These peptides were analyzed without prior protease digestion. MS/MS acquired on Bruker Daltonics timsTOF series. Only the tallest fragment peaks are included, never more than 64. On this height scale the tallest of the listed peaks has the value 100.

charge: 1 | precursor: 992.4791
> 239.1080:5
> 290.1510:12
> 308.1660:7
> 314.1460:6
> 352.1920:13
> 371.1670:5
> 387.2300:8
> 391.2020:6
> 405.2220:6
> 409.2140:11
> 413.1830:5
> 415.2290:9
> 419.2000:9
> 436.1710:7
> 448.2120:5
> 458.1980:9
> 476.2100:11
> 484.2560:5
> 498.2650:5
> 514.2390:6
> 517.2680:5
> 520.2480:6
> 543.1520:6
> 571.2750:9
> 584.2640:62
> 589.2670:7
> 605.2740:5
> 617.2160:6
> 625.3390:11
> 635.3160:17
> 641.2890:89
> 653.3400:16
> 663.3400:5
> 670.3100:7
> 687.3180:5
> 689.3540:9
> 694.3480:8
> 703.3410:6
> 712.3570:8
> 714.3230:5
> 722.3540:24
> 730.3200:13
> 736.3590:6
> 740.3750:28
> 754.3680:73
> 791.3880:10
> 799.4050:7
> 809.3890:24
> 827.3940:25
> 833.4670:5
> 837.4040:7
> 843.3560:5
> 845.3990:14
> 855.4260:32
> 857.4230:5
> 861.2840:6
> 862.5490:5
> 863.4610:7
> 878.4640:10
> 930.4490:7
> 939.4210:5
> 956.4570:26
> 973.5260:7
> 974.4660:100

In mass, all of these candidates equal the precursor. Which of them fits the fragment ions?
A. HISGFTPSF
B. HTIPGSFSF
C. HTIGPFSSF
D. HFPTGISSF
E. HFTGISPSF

Option C.

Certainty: confident, 99%
Matched peaks: 239.1080: b_2 | 352.1920: b_3 | 391.2020: b_4-H2O | 409.2140: b_4 | 415.2290: IGPF internal | 584.2640: y_5 | 625.3390: a_6 | 635.3160: b_6-H2O | 641.2890: y_6 | 653.3400: b_6 | 722.3540: b_7-H2O | 736.3590: y_7-H2O | 740.3750: b_7 | 754.3680: y_7 | 799.4050: a_8 | 809.3890: b_8-H2O | 827.3940: b_8 | 837.4040: y_8-H2O | 855.4260: y_8 | 974.4660: prec-H2O